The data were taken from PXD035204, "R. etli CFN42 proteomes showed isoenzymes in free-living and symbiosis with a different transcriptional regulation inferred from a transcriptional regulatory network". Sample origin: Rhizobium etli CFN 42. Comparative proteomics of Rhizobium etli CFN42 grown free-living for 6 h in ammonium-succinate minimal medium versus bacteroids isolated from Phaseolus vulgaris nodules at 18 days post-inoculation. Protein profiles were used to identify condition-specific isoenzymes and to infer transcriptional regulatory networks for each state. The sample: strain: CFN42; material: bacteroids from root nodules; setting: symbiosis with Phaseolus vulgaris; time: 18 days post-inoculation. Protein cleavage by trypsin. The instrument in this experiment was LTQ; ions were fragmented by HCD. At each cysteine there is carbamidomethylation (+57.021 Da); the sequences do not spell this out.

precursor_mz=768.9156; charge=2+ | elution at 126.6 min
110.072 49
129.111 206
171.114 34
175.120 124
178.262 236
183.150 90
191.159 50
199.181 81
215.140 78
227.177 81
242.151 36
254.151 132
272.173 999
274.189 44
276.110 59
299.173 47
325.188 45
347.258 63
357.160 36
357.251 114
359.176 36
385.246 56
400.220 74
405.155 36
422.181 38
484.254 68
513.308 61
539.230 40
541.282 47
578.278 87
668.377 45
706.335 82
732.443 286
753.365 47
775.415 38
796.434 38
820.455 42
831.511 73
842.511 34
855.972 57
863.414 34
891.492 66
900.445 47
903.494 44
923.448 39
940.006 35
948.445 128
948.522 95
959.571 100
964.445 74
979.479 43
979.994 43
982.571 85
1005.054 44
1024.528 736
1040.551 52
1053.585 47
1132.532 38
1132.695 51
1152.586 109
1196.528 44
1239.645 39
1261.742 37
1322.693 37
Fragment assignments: 175.120 is y1 +R | 272.173 is y2 +P | 484.254 is y4 +PD | 668.377 is y6 +AL | 796.434 is y7 +Q | 1024.528 is y9 +PM | 1152.586 is y10 +Q | 1322.693 is y12 +GL | 215.140 is b2 +LT | 385.246 is b4 +GL | 513.308 is b5 +Q | 1053.585 is b10 | 254.151 is b3-H2O | 357.251 is a4 | 171.114 is internal-GL | 242.151 is internal-LQ | 299.173 is internal-GLQ | 357.160 is internal-QPM | 400.220 is internal-TGLQ | 541.282 is internal-PMQAL
What it could be:
1. LTGLQPMQALPDPR, 99%
Modifications: none; Precursor mass error: +2.4 ppm; Share of listed intensity explained: 49%; Backbone bonds with an ion: 8 of 13; From protein: Chromosome partition protein Smc (smc, Q2KBH5); Observed mass: 1535.817 Da